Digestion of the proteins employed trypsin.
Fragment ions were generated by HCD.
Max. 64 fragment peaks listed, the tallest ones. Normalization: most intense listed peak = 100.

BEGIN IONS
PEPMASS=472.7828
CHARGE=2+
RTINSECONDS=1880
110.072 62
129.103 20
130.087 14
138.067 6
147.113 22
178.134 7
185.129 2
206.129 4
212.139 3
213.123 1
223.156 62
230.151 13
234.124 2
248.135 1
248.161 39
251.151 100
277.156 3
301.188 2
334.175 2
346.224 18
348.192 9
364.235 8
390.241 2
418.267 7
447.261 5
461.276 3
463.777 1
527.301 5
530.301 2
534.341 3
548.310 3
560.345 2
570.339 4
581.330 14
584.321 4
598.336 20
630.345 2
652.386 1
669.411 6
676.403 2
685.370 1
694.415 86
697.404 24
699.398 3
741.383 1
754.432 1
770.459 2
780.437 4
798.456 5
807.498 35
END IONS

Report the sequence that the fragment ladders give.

The uncharged mass of the precursor at m/z 472.7828 (2+) is 943.551 Da.

Reading the y ions from the C-terminus, with water plus a proton (19.018) as the start:
y1 147.113: +128.095 = K
y2 248.161: +101.048 = T
y4 418.267: +170.106 = perhaps A + V, or G + L/I (order unknown)
y5 581.330: +163.063 = Y
y6 694.415: +113.085 = L/I
y7 807.498: +113.083 = L/I
How far from the last y ion to MH+? 137.06 = H

b series, N-terminal residue first, counted from a proton (1.007):
b2 251.151: +250.144 = perhaps H + L/I (order unknown)
b3 364.235: +113.084 = L/I
b4 527.301: +163.066 = Y
b5 598.336: +71.035 = A
b6 697.404: +99.068 = V
b7 798.456: +101.052 = T
Remainder from the last b ion to MH+ minus water: 128.09 = K

Matched peptide: HLLYAVTK. Calculated mass: 943.549 Da. Caveat: nothing in these steps tells L from I.

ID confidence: 0.99
Peaks accounted for:
ion	m/z
imm(H)	110.07
y1-H2O	129.10
y1-NH3	130.09
y1	147.11
a2	223.16
y2-H2O	230.15
y2	248.16
b2	251.15
internal LY	277.16
internal YAV	334.18
b3-H2O	346.22
internal LYA	348.19
b3	364.24
internal LLY	390.24
y4	418.27
internal LYAV	447.26
internal LLYA	461.28
p-H2O 2+	463.78
b4	527.30
a5	570.34
y5	581.33
b5	598.34
a6	669.41
y6-H2O	676.40
y6	694.42
b6	697.40
a7	770.46
b7-H2O	780.44
b7	798.46
y7	807.50